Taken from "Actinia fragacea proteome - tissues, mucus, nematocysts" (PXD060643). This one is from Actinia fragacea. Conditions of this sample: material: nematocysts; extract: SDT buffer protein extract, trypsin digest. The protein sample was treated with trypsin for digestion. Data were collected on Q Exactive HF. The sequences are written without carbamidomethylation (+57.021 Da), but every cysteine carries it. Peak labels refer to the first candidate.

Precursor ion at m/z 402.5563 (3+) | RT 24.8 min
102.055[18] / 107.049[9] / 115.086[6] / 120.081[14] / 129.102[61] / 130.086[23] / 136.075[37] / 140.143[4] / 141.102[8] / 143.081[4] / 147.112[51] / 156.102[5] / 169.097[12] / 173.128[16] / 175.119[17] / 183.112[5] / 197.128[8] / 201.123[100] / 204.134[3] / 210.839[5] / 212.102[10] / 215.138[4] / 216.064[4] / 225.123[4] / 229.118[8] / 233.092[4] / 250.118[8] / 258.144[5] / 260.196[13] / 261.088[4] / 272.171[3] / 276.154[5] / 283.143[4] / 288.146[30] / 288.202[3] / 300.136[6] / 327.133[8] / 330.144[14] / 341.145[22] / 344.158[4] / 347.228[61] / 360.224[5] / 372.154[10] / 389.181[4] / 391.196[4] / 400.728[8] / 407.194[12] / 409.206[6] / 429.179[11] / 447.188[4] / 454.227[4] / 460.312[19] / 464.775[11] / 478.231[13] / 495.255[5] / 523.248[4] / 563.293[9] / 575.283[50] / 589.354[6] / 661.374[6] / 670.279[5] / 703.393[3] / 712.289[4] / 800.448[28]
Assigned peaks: 147.112 -> y1 +K; 260.196 -> y2 +L; 347.228 -> y3 +S; 460.312 -> y4 +I; 589.354 -> y5 +E; 703.393 -> y6 +N; 800.448 -> y7 +P; 400.728 -> y7²⁺; 464.775 -> y8²⁺ +K; 129.102 -> y1-H2O; 130.086 -> y1-NH3; 261.088 -> b2-NH3; 389.181 -> b3-NH3; 250.118 -> a2; 341.145 -> PNE internal; 454.227 -> PNEI internal; 102.055 -> imm(E); 136.075 -> imm(Y)
Best match: NYKPNEISLK
Match probability: 99%
Not ruled out: none found
Error: +1.6 ppm
Bonds covered: 8 of 9
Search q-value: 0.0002
Residues whose order the peaks leave open: N1-Y2